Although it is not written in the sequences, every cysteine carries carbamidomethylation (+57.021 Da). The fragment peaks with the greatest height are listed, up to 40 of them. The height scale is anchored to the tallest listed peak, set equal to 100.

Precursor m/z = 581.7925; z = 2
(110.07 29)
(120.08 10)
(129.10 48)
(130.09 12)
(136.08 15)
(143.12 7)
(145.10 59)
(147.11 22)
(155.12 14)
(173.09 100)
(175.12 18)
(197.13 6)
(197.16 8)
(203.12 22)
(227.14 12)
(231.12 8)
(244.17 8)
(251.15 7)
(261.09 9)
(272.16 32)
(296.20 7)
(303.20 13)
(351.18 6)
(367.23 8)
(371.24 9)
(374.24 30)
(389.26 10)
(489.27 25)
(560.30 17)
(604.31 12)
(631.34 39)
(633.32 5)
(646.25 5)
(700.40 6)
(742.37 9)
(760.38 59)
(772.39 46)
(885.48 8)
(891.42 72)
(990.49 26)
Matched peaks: 173.09 = b2, 891.42 = y9, 760.38 = y8, 145.10 = a2, 129.10 = y1-H2O, 631.34 = y7, 272.16 = b3, 374.24 = y4, 990.49 = y10, 203.12 = int. VM-CO, 147.11 = y1, 560.30 = y6, 303.20 = y3, 130.09 = y1-NH3, 261.09 = int. ME, 742.37 = y8-H2O, 244.17 = a3, 231.12 = int. VM
Best hit: TAVMEAADAGVK (high)
Calculated monoisotopic mass: 1161.5700 Da
Share of listed intensity explained: 68%
Order not shown by the fragments: T1-A2, A7-D8, G10-V11
Apparently also in the isolation window: KFIPADGGISR, charge 2, m/z 580.82; its peaks: 175.12 = y1, 389.26 = b3, 604.31 = y6, 772.39 = y8, 885.48 = y9

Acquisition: Enzymatic digestion was performed using trypsin. The instrument was Orbitrap Exploris 480, and the fragmentation method was HCD.